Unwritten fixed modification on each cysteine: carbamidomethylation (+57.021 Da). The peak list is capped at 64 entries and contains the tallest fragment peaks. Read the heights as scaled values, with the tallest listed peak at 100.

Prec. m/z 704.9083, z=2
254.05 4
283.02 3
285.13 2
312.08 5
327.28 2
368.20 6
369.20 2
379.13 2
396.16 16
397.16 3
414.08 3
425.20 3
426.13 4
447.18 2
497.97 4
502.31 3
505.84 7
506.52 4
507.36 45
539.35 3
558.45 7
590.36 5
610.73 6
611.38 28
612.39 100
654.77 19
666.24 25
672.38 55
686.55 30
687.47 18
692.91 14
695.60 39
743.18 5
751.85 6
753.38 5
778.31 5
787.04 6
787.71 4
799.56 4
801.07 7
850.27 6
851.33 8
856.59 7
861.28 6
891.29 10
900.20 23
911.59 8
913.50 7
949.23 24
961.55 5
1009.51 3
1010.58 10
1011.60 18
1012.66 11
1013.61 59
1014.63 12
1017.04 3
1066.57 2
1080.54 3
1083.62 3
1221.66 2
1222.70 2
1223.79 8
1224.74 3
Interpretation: no confident match

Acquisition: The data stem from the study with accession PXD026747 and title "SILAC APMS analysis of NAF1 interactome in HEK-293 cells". This sample is of Homo sapiens origin. Sample conditions: strain: Flp-In T-REx 293; material: cells; time: 3 h induction. Proteins were proteolysed with trypsin. Spectra from LTQ Orbitrap Elite. Fragment tolerance: 0.5 m/z.